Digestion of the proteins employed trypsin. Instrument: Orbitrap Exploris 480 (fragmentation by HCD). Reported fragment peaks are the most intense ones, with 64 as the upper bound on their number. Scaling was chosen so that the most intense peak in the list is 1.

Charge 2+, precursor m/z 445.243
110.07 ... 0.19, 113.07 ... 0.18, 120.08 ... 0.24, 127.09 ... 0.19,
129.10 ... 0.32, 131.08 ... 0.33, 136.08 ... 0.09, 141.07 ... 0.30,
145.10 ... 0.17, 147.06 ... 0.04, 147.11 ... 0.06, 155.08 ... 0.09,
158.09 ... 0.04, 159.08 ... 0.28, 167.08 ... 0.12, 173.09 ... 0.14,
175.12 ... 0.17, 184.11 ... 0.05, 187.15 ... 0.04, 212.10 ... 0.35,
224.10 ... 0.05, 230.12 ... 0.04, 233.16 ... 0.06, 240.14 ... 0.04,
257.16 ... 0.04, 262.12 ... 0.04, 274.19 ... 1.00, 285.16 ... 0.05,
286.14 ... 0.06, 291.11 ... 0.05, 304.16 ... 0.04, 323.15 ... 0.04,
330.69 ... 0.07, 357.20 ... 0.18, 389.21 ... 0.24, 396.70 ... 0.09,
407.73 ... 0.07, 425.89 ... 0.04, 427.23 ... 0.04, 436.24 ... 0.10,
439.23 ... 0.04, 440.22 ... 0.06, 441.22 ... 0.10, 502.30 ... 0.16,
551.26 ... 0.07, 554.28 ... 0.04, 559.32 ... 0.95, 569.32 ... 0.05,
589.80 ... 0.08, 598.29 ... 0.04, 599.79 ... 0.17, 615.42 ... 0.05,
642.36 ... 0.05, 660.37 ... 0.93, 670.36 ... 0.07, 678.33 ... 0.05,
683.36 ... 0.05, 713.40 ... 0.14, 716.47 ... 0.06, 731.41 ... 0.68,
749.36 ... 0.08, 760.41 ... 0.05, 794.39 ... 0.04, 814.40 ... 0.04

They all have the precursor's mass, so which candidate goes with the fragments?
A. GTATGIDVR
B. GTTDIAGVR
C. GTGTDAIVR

A. b and y ion matches: 10 for A, 4 for B and 4 for C.

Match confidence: 99%
Ions assigned: a2 (131.08), b2-18 (141.07), int TA-28 (145.10), int TA-18 (155.08), y1-17 (158.09), b2 (159.08), int TA (173.09), y1 (175.12), b3-18 (212.10), b3 (230.12), y2-17 (257.16), y2 (274.19), int GID (286.14), y6^2 (330.69), y7-18^2 (357.20), y3 (389.21), y8-18^2 (407.73), prec-18^2 (436.24), y4 (502.30), y5 (559.32), b7-18 (598.29), y6-18 (642.36), y6 (660.37), y7-18 (713.40), y7 (731.41)
Another precursor seems to contribute: LFNAHPTGEMNKHER, charge 4, m/z 445.97; its peaks: y2 (304.16), y3 (441.22), y4 (569.32), y5 (683.36), y6 (814.40)